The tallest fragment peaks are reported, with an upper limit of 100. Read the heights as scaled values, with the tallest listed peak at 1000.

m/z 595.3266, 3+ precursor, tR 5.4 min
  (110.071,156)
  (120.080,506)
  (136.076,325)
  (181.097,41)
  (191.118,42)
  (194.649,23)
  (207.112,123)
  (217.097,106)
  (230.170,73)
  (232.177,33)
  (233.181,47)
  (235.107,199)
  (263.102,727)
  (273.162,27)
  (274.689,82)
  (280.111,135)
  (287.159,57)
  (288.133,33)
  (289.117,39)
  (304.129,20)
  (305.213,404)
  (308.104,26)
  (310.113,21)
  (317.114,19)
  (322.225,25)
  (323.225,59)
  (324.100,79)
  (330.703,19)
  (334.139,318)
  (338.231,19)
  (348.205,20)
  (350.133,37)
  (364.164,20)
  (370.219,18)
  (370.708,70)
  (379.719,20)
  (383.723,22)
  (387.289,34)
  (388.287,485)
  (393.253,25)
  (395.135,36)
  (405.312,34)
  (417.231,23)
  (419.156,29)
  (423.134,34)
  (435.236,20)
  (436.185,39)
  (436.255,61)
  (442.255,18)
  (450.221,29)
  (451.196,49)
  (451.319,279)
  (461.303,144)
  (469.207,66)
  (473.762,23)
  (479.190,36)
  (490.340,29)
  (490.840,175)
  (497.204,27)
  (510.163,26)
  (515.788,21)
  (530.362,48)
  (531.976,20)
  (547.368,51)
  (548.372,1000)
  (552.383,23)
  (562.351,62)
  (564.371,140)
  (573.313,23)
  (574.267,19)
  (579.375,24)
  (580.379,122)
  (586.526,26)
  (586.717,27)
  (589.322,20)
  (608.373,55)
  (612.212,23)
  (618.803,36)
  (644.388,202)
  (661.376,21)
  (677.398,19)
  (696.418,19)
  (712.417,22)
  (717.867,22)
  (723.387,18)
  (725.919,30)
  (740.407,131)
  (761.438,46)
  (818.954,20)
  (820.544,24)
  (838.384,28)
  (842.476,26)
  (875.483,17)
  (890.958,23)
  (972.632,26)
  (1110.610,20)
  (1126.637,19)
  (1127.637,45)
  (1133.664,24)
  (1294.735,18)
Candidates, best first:
1. FDAYC[Carbamidomethyl]FK[TMTpro]PK[TMTpro] | 99%
Mods: carbamidomethylation on C5, a TMTpro tag on K7 and a TMTpro tag on K9; Monoisotopic mass: 1782.9624 Da; Precursor error: -2.5 ppm; Backbone bonds with an ion: 8 of 8; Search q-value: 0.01; Species: Homo sapiens; Neutral mass: 1782.958 Da; Order not shown by the fragments: none
Fragment assignments: imm(F) 120.080 | imm(Y) 136.076 | a2 235.107 | b2 263.102 | y2++ 274.689 | internal-C[Carbamidomethyl]F-CO 280.111 | intact tag 305.213 | internal-C[Carbamidomethyl]F 308.104 | internal-YC[Carbamidomethyl] 324.100 | b3 334.139 | internal-DAY 350.133 | internal-AYC[Carbamidomethyl] 395.135 | y1 451.319 | a4 469.207 | b4-H2O 479.190 | y3++ 490.840 | b4 497.204 | internal-DAYC[Carbamidomethyl] 510.163 | y2-H2O 530.362 | y2 548.372 | internal-FK[TMTpro]-CO 552.383 | y4++ 564.371 | internal-FK[TMTpro] 580.379 | prec-H2O+++ 589.322 | b7++ 618.803 | y5++ 644.388 | y6++ 725.919 | internal-C[Carbamidomethyl]FK[TMTpro] 740.407 | y7++ 761.438 | y8++ 818.954

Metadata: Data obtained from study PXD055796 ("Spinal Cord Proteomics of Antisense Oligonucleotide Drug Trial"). The specimen is from Homo sapiens. The sample: run type: fraction series; material: spinal cord tissue; extract: high-pH reversed-phase peptide fraction; fraction: 06. Proteins were proteolysed with trypsin. Peptides were fragmented with HCD and the spectra were recorded on Orbitrap Astral.